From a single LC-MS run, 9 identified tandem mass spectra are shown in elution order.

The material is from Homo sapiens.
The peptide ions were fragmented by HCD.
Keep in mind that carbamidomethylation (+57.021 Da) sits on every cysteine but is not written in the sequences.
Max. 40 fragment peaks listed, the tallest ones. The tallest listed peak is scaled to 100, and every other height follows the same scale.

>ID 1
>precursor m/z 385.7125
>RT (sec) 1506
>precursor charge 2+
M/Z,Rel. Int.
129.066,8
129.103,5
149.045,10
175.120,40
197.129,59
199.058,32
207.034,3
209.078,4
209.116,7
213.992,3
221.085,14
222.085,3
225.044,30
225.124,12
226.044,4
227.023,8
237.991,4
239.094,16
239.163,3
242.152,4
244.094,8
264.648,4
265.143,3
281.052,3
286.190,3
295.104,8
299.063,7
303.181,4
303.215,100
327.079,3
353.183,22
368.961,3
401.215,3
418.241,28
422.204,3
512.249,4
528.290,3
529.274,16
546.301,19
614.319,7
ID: (pyro)-QLQDKR
Assignment confidence: probable, 95%
Modified residues: cyclisation to pyroglutamate on the N-terminus
Fragment annotation:
303.22  y2
197.13  a2
175.12  y1
418.24  y3
353.18  b3
546.30  y4
529.27  y4-NH3
225.12  b2
244.09  int(QD)
264.65  y4-H2O++
242.15  int(LQ)
528.29  y4-H2O
265.14  y4-NH3++
286.19  y2-NH3
401.22  y3-NH3

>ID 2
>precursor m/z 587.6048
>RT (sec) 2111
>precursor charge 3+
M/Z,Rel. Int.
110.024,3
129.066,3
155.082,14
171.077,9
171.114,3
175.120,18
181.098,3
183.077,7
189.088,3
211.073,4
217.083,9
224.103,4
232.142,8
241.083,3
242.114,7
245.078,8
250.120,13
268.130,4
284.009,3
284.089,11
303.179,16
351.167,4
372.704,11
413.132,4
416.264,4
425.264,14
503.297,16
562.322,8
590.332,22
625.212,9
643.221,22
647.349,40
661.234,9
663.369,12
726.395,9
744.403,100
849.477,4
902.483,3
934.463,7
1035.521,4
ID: EGDEETPTSAPGSSLAGR
Assignment confidence: secure, 99%
Modified residues: none
Protein match: Guanine nucleotide-binding protein-like 1 (GNL1, P36915)
Organism: Homo sapiens
Fragment annotation:
744.40  y8
647.35  y7
643.22  b6-H2O
590.33  y6
175.12  y1
303.18  y3
503.30  y5
155.08  int(PG)
372.70  y8++
284.09  b3-H2O
217.08  int(DE-CO)
726.40  y8-H2O
171.08  int(TS-H2O)
661.23  b6
245.08  int(DE)
232.14  y2
242.11  int(PGS)
416.26  y4
224.10  int(PGS-H2O)
413.13  b4-H2O
189.09  int(TS)
129.07  int(AG)

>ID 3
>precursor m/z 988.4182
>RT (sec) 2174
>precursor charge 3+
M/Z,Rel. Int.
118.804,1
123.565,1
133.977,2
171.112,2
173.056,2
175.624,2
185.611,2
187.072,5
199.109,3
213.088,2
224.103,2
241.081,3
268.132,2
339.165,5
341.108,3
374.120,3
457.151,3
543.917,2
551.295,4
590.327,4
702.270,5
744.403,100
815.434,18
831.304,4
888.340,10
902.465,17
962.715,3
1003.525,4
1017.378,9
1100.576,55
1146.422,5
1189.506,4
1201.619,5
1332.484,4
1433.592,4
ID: GEEDRDADEEGEGDEETPTSAPGSSLAGR
Assignment confidence: probable, 90%
Modified residues: none
Protein match: Guanine nucleotide-binding protein-like 1 (GNL1, P36915)
Organism: Homo sapiens
Fragment annotation:
744.40  y8
1100.58  y12
815.43  y9
902.47  y10
888.34  b8
1017.38  b9
1146.42  b10
1201.62  y13
702.27  b6
187.07  b2
1003.53  y11
1332.48  b12
590.33  y6
374.12  int(EED)
199.11  int(TP)
173.06  int(GD)
171.11  int(TP-CO)

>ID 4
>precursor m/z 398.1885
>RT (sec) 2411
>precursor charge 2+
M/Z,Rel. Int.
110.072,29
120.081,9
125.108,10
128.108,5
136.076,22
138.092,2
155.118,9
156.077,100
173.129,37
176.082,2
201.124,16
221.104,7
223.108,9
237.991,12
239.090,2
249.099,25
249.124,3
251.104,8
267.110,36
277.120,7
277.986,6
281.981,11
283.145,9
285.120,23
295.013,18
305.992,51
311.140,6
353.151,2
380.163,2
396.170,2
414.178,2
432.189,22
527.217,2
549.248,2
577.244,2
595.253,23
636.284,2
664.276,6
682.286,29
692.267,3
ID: LSYFEH
Assignment confidence: secure, 99%
Modified residues: none
Protein match: Guanine nucleotide-binding protein-like 1 (GNL1, P36915)
Organism: Homo sapiens
Fragment annotation:
156.08  y1
173.13  a2
267.11  y2-H2O
682.29  y5
110.07  H immonium
285.12  y2
595.25  y4
432.19  y3
136.08  Y immonium
201.12  b2
283.15  int(YF-CO)
223.11  int(SY-CO)
120.08  F immonium
251.10  int(SY)
277.12  int(FE)
664.28  y5-H2O
311.14  int(YF)
249.12  int(FE-CO)
414.18  y3-H2O
527.22  int(SYFE)
577.24  y4-H2O

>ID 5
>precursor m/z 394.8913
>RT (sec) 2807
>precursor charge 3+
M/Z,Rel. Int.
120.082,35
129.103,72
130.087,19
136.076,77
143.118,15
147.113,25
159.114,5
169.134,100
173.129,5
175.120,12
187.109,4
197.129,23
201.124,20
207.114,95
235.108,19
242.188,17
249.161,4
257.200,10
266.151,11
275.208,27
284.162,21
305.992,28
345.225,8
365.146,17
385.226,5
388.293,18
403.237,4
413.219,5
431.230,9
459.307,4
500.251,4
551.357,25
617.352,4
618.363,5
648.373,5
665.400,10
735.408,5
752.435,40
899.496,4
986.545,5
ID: PVSFSNYLKK
Assignment confidence: secure, 99%
Modified residues: none
Protein match: Protein MEMO1 (MEMO1, Q9Y316)
Organism: Homo sapiens
Fragment annotation:
169.13  a2
207.11  int(SF-CO)
136.08  Y immonium
129.10  y1-H2O
752.44  y6
120.08  F immonium
275.21  y2
551.36  y4
147.11  y1
197.13  b2
284.16  b3
130.09  y1-NH3
235.11  int(SF)
388.29  y3
242.19  int(LK)
365.15  int(SNY)
266.15  b3-H2O
665.40  y5
257.20  y2-H2O
431.23  b4
159.11  int(VS-CO)
648.37  y5-NH3
413.22  b4-H2O
735.41  y6-NH3
500.25  b5-H2O
899.50  y7
187.11  int(VS)
403.24  a4

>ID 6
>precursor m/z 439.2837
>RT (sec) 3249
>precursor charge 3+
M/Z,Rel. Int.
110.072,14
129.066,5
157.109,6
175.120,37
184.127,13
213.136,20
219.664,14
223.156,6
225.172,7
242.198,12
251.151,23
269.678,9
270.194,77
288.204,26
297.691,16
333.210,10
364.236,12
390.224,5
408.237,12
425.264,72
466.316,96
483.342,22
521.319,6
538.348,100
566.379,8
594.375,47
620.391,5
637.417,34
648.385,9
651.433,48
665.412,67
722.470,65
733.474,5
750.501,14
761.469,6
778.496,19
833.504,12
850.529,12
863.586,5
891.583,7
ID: RIPVQALLHLR
Assignment confidence: secure, 99%
Modified residues: none
Protein match: Guanine nucleotide-binding protein-like 1 (GNL1, P36915)
Organism: Homo sapiens
Fragment annotation:
538.35  y4
466.32  b4
270.19  b2
425.26  y3
665.41  b6
722.47  y6
651.43  y5
594.38  b5
175.12  y1
637.42  a6
288.20  y2
251.15  int(LH)
213.14  y3++
778.50  b7
297.69  b5++
110.07  H immonium
750.50  a7
184.13  b3++
833.50  y7-NH3
408.24  y3-NH3
242.20  a2
850.53  y7
364.24  int(LLH)
333.21  b6++
269.68  y4++
648.39  b6-NH3
566.38  a5
891.58  b8
223.16  int(LH-CO)
521.32  y4-NH3
157.11  y1-H2O
761.47  b7-NH3
863.59  a8

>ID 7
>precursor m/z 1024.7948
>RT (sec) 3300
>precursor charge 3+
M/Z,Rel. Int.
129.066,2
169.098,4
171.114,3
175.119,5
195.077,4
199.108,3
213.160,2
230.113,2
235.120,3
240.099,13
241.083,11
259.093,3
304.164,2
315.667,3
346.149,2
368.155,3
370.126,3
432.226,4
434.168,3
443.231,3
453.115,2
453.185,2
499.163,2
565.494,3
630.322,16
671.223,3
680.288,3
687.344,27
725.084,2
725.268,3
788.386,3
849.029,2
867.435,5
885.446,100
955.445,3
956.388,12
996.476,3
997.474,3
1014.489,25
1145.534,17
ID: EEEEDGPAVLVEQQTDSAMEPTGPTQER
Assignment confidence: probable, 90%
Modified residues: none
Protein match: Guanine nucleotide-binding protein-like 1 (GNL1, P36915)
Organism: Homo sapiens
Fragment annotation:
885.45  y8
687.34  y6
1014.49  y9
1145.53  y10
630.32  y5
956.39  b9
241.08  b2-H2O
175.12  y1
867.44  y8-H2O
432.23  y3
169.10  int(PA)
199.11  int(PT)
259.09  b2
171.11  int(AV)
370.13  b3-H2O
788.39  y7
443.23  y8++
671.22  b6-H2O
996.48  y9-H2O
315.67  y5++
499.16  b4-H2O
304.16  y2
230.11  int(QT)
213.16  int(VL)

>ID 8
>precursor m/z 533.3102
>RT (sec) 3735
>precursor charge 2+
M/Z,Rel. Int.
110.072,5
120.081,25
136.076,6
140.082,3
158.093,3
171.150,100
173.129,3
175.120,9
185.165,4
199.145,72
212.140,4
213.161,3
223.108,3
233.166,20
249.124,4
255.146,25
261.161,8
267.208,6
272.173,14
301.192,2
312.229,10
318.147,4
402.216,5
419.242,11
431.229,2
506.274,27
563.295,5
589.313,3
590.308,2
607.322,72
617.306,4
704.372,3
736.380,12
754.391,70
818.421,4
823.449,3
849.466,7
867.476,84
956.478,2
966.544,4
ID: VVLFTSFPR
Assignment confidence: secure, 99%
Modified residues: none
Protein match: Guanine nucleotide-binding protein-like 1 (GNL1, P36915)
Organism: Homo sapiens
Fragment annotation:
171.15  a2
867.48  y7
199.15  b2
607.32  y5
754.39  y6
506.27  y4
120.08  F immonium
255.15  y2-NH3
233.17  int(LF-CO)
272.17  y2
736.38  y6-H2O
419.24  y3
312.23  b3
175.12  y1
261.16  int(LF)
849.47  y7-H2O
402.22  y3-NH3
185.17  int(VL-CO)
966.54  y8
249.12  int(FT)
213.16  int(VL)
589.31  y5-H2O
158.09  y1-NH3

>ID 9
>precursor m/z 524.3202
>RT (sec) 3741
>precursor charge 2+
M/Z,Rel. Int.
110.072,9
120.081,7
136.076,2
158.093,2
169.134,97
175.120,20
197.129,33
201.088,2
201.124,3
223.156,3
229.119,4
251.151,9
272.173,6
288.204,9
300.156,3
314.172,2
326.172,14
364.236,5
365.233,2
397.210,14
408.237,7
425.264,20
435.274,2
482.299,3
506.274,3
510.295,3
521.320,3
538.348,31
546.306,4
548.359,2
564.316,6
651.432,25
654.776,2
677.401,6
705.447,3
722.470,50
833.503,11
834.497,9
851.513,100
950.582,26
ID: PVQ(deam)ALLHLR
Assignment confidence: secure, 99%
Modified residues: deamidation on Q3
Protein match: Guanine nucleotide-binding protein-like 1 (GNL1, P36915)
Organism: Homo sapiens
Fragment annotation:
851.51  y7
169.13  a2
722.47  y6
197.13  b2
538.35  y4
950.58  y8
651.43  y5
175.12  y1
425.26  y3
326.17  b3
397.21  b4
251.15  int(LH)
288.20  y2
110.07  H immonium
408.24  y3-NH3
364.24  int(LLH)
229.12  int(VQ(deam))
521.32  y4-NH3
510.30  b5
300.16  int(VQ(deam)A)
482.30  a5
201.12  int(VQ(deam)-CO)
705.45  y6-NH3
223.16  int(LH-CO)
435.27  int(ALLH)
314.17  int(Q(deam)AL)
158.09  y1-NH3
201.09  int(Q(deam)A)